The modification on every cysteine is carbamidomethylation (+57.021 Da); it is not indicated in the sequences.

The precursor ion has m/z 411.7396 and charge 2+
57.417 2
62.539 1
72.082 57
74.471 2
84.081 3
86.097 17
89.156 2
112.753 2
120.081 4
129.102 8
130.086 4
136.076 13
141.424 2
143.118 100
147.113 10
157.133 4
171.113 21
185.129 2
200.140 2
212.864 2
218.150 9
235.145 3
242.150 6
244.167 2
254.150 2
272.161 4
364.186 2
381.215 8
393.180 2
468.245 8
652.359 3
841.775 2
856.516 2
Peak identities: 72.082 immonium V, 84.081 immonium K-NH3, 86.097 immonium L/I, 129.102 y1-H2O, 130.086 y1-NH3, 136.076 immonium Y, 143.118 a2, 147.113 y1, 157.133 AL-CO internal, 171.113 b2, 185.129 AL internal, 200.140 y2-H2O, 218.150 y2, 242.150 b3, 254.150 ALS-H2O internal, 272.161 ALS internal, 364.186 y3-NH3, 381.215 y3, 468.245 y4, 652.359 y6
Rank 1: AVALSYAK - 99%
Mods: none
Chemical formula: C38H63N9O11
Theoretical neutral mass: 821.4647 Da
Precursor mass error: -0.1 ppm
Bonds covered: 6 of 7
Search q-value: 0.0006
From protein: Ketol-acid reductoisomerase (NADP(+)) (ilvC, O25097)
Species: Helicobacter pylori
Precursor neutral mass: 821.465 Da
Residues whose order the peaks leave open: A1-V2

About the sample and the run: The protein sample was treated with trypsin for digestion.